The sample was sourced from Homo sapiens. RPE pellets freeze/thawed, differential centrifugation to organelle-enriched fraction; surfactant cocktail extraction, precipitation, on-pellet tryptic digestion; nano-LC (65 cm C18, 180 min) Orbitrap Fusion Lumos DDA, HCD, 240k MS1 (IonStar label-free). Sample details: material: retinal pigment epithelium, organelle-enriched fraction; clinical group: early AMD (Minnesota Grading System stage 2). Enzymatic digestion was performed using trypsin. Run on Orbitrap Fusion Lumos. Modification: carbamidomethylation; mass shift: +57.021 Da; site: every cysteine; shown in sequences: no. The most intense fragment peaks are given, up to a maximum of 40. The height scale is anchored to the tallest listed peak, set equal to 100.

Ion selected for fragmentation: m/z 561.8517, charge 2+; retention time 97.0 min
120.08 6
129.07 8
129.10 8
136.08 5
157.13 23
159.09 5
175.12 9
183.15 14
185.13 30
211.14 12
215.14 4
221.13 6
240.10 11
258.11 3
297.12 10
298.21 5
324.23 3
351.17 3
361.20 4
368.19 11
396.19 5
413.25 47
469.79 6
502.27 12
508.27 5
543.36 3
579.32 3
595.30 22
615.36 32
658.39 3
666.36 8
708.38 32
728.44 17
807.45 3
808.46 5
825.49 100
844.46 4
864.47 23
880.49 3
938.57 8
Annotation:
y(7)	825.49
y(7)^2	413.25
y(5)	615.36
b(2)	185.13
a(2)	157.13
y(6)	728.44
internal-LP-CO	183.15
y(4)	502.27
internal-LP	211.14
y(1)	175.12
y(8)	938.57
y(8)^2	469.79
y(7)-NH3	808.46
b(3)	298.21
internal-LLP	324.23
Candidate: ALLPLLQQAR (confident)
PTMs: none
Elemental formula: C51H91N15O13
Theoretical neutral mass: 1121.6921 Da
Error: -2.9 ppm
Intensity explained: 61%
Cleavages seen: 6 of 9
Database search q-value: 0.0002
From protein: Retinol dehydrogenase 5 (RDH5, Q92781)
Taxon: Homo sapiens
Cleavage: one end was not made by the enzyme